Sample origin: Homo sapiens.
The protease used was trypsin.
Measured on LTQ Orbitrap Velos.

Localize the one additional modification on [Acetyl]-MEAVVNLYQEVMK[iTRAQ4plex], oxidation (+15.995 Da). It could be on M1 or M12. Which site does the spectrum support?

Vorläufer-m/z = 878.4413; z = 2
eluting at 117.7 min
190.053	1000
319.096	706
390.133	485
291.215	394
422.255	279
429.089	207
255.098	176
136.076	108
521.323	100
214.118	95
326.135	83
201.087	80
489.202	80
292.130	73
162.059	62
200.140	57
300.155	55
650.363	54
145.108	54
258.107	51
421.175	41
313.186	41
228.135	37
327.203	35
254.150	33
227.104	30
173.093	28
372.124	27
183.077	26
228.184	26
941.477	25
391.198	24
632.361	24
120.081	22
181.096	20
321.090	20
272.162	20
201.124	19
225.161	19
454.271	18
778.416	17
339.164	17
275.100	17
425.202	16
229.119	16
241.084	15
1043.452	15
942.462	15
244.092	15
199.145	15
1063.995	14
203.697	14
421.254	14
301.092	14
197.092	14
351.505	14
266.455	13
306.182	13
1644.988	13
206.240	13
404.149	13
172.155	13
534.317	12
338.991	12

The peptide is [Acetyl]-M[Oxidation]EAVVNLYQEVMK[iTRAQ4plex]; the site is M1. Fits M1, not M12: b1 at 190.053, b2 at 319.096 and b3 at 390.133.

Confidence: confident, 99%
Interpreted peaks: 190.053 [b1] | 319.096 [b2] | 390.133 [b3] | 291.215 [y1] | 422.255 [y2] | 255.098 [b2-64] | 136.076 [imm(Y)] | 521.323 [y3] | 214.118 [VN internal] | 326.135 [b3-64] | 201.087 [EA internal] | 489.202 [b4] | 292.130 [YQ internal] | 162.059 [a1] | 200.140 [NL-28 internal] | 300.155 [EAV internal] | 650.363 [y4] | 145.108 [tag ion] | 258.107 [QE internal] | 421.175 [YQE internal] | 313.186 [VVN internal] | 228.135 [NL internal] | 327.203 [VNL internal] | 173.093 [EA-28 internal] | 372.124 [b3-18] | 183.077 [EA-18 internal] | 391.198 [NLY internal] | 632.361 [y4-18] | 201.124 [EV-28 internal] | 425.202 [b4-64] | 229.119 [EV internal] | 199.145 [VV internal]